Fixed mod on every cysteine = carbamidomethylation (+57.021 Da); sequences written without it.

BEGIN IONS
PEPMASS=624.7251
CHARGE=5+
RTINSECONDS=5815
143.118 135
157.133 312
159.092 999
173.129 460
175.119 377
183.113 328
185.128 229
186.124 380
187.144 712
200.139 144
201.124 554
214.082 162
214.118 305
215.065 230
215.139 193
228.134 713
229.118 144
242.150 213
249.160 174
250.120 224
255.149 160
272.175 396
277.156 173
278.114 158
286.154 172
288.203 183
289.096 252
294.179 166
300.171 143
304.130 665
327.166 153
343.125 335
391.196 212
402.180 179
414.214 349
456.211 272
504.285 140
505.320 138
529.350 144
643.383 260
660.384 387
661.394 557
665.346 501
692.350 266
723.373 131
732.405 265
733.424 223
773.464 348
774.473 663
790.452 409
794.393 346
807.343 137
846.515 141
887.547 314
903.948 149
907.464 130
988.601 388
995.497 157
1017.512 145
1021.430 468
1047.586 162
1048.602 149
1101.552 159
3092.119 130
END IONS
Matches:
#1 GAVWLNVNYLALGALHYYGHLEGPHQAR (very likely, 90%)
Formula: C145H211N41O37
Monoisotopic mass: 3118.5890 Da
Explained intensity: 25%
Taxon: Bos taurus
Neutral mass: 3118.589 Da
Order taken from the database: G1-V3, L5-Y9, A11-Y18, G19-H20, G23-A27
Ions assigned:
ion	m/z
imm(W)	159.092
y(1)	175.119
a(3)	200.139
b(3)	228.134
int. ALG	242.150
int. NYL	391.196
b(4)	414.214
y(6)	665.346
b(7)-NH3	723.373
y(7)	794.393
y(8)	907.464
y(18)(2+)	995.497
b(9)	1017.512
y(10)	1101.552

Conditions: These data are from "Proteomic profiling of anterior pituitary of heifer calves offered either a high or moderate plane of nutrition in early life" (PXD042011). The sample was sourced from Bos taurus. Experimental condition: material: anterior pituitary; time: 21 weeks of age. Digested with trypsin. Peptides were fragmented with HCD and the spectra were recorded on Q Exactive HF.